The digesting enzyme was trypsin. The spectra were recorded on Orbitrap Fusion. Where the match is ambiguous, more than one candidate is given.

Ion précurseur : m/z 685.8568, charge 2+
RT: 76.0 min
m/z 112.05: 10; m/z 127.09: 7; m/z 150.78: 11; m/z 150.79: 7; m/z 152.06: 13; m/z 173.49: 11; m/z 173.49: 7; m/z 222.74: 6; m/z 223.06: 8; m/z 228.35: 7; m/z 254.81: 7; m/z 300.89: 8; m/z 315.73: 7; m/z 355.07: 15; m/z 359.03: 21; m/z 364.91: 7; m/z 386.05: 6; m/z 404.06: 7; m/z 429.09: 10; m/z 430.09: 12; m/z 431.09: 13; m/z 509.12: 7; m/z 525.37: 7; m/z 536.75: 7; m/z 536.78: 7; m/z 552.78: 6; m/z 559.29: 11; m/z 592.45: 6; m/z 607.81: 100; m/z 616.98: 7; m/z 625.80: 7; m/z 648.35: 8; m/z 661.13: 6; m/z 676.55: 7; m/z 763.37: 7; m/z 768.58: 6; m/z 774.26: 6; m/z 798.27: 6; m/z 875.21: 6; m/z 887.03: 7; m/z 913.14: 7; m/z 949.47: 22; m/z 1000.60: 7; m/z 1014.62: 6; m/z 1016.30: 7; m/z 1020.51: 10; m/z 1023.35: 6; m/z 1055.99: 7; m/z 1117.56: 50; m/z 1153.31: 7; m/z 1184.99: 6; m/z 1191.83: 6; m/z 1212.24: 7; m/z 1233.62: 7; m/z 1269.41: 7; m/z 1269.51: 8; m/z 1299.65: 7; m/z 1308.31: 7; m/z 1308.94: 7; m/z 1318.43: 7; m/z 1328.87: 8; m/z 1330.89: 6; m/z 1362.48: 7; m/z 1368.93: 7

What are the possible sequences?
1. VGPPASVDSWTVR | near certain, 99%

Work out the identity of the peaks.
y5 648.35
y6 763.37
y8 949.47
y9 1020.51
y10 1117.56
y10++ 559.29
y11++ 607.81

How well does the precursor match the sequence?
Error in ppm: 0.0 (calculated m/z 685.8568).